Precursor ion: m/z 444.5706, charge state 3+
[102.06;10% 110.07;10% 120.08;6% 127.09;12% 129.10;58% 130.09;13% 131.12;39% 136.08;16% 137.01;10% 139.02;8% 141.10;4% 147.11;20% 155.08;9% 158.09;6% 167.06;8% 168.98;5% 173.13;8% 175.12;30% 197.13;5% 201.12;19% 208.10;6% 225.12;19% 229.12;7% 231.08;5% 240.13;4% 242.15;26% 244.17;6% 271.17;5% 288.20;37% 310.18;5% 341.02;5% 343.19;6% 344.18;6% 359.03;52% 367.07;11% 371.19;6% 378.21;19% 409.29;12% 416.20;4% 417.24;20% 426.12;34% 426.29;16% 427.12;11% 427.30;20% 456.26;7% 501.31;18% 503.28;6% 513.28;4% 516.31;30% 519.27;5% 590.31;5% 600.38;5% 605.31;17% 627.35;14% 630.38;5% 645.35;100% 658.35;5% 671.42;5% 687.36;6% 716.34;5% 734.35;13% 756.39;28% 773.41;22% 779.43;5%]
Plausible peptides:
  LQGKMEEVLER (prob. 0.98)
PTMs: none; Precursor error: -1.1 ppm; Intensity explained: 29%; Cleavages seen: 5 of 10; Organism: Rattus norvegicus; Observed mass: 1330.690 Da; Order not fixed by the main ion series: L1-Q2, G3-E6, L9-E10
Fragment assignments:
[102.06;10% [unassigned] 110.07;10% [unassigned] 120.08;6% [unassigned] 127.09;12% [unassigned] 129.10;58% [unassigned] 130.09;13% [unassigned] 131.12;39% [unassigned] 136.08;16% [unassigned] 137.01;10% [unassigned] 139.02;8% [unassigned] 141.10;4% [unassigned] 147.11;20% [unassigned] 155.08;9% [unassigned] 158.09;6% [y1-17] 167.06;8% [unassigned] 168.98;5% [unassigned] 173.13;8% [unassigned] 175.12;30% [y1] 197.13;5% [unassigned] 201.12;19% [unassigned] 208.10;6% [unassigned] 225.12;19% [b2-17] 229.12;7% [unassigned] 231.08;5% [unassigned] 240.13;4% [unassigned] 242.15;26% [b2] 244.17;6% [unassigned] 271.17;5% [a3] 288.20;37% [unassigned] 310.18;5% [unassigned] 341.02;5% [unassigned] 343.19;6% [unassigned] 344.18;6% [unassigned] 359.03;52% [unassigned] 367.07;11% [unassigned] 371.19;6% [unassigned] 378.21;19% [unassigned] 409.29;12% [unassigned] 416.20;4% [unassigned] 417.24;20% [y3] 426.12;34% [unassigned] 426.29;16% [unassigned] 427.12;11% [unassigned] 427.30;20% [unassigned] 456.26;7% [unassigned] 501.31;18% [unassigned] 503.28;6% [unassigned] 513.28;4% [unassigned] 516.31;30% [y4] 519.27;5% [unassigned] 590.31;5% [unassigned] 600.38;5% [unassigned] 605.31;17% [unassigned] 627.35;14% [y5-18] 630.38;5% [unassigned] 645.35;100% [y5] 658.35;5% [unassigned] 671.42;5% [unassigned] 687.36;6% [unassigned] 716.34;5% [unassigned] 734.35;13% [unassigned] 756.39;28% [y6-18] 773.41;22% [unassigned] 779.43;5% [unassigned]]

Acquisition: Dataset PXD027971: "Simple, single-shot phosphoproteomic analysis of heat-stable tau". Organisms in this study: Macaca mulatta and Rattus norvegicus. Recorded for this sample: material: dorsolateral prefrontal cortex; time: 28.6 years of age; age group: aged; extract: heat-stable fraction, total lysate (unenriched). Digestion was done with trypsin. The instrument in this experiment was Q Exactive.